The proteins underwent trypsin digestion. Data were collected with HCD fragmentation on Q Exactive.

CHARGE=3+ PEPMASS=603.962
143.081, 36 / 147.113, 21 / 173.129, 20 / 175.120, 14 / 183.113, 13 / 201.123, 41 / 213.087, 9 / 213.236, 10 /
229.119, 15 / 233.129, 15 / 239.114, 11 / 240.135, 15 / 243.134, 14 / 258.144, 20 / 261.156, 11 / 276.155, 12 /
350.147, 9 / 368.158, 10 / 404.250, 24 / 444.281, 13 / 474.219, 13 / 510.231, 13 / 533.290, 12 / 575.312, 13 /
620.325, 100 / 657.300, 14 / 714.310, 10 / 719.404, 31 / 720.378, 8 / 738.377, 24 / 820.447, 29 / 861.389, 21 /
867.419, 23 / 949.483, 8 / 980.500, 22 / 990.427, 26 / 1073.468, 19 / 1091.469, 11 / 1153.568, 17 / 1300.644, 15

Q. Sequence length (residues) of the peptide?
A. Its length is 16 residues.

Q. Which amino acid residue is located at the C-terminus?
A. Lysine, K.

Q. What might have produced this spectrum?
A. AAETHFGFETVSEKEK
Assignment confidence: 0.99

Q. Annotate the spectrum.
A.
147.113: y1
276.155: y2
404.250: y3
533.290: y4
620.325: y5
820.447: y7
949.483: y8
1153.568: y10
1300.644: y11
143.081: b2
510.231: b5
657.300: b6
714.310: b7
861.389: b8
990.427: b9
1091.469: b10
258.144: y2-H2O
1073.468: b10-H2O
173.129: internal-TV-CO
183.113: internal-TV-H2O
201.123: internal-TV
239.114: internal-TH
350.147: internal-ETH-H2O
368.158: internal-ETH
474.219: internal-SEKE
Likely also present: EVLEYNTVGGK (2+), giving b2 229.119, y3 261.156, y6 575.312, y7 738.377, y8 867.419, y9 980.500